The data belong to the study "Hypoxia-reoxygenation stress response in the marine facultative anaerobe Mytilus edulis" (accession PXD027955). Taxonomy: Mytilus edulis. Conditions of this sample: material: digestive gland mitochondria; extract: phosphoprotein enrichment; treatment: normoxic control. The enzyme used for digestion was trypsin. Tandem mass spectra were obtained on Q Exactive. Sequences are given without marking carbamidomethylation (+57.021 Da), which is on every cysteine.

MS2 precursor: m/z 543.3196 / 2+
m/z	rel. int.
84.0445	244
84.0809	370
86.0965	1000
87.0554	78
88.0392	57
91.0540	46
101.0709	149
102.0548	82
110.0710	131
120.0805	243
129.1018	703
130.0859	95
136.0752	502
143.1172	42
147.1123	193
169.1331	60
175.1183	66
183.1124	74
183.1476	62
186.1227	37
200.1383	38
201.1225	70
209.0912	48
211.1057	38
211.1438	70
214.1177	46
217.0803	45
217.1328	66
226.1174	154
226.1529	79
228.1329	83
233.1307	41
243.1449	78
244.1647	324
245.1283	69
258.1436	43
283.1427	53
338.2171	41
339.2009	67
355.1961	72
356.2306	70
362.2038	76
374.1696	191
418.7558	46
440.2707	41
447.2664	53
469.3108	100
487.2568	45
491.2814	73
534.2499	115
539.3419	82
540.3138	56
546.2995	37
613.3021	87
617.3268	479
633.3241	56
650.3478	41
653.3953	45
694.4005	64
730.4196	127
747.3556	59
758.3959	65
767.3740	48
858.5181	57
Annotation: y1 (147.1123) | y2 (244.1647) | y5 (617.3268) | y6 (730.4196) | y7 (858.5181) | b2 (228.1329) | b3 (356.2306) | b4 (469.3108) | y1-H2O (129.1018) | y1-NH3 (130.0859) | y3-H2O (355.1961) | b2-NH3 (211.1057) | b3-H2O (338.2171) | b3-NH3 (339.2009) | b4-H2O^2+ (226.1529) | a2 (200.1383) | internal-PFE (374.1696) | internal-IPFE (487.2568) | E-H2O immonium (84.0445) | K-NH3 immonium (84.0809) | L/I immonium (86.0965) | N immonium (87.0554) | E immonium (102.0548) | F immonium (120.0805)
Peptide candidates:
1. INKIPFEPK (prob. 99%)
Formula: C52H84N12O13 | Calculated monoisotopic mass: 1084.6281 Da | Share of listed intensity explained: 61% | Bond coverage: 5 of 8 | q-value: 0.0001 | Precursor neutral mass: 1084.625 Da
Likely interfering peptide: NSKPIIQVNVGDSQK (3+), giving y3 (362.2038) | y5 (534.2499) | b5 (540.3138) | b6 (653.3953) | y7 (747.3556)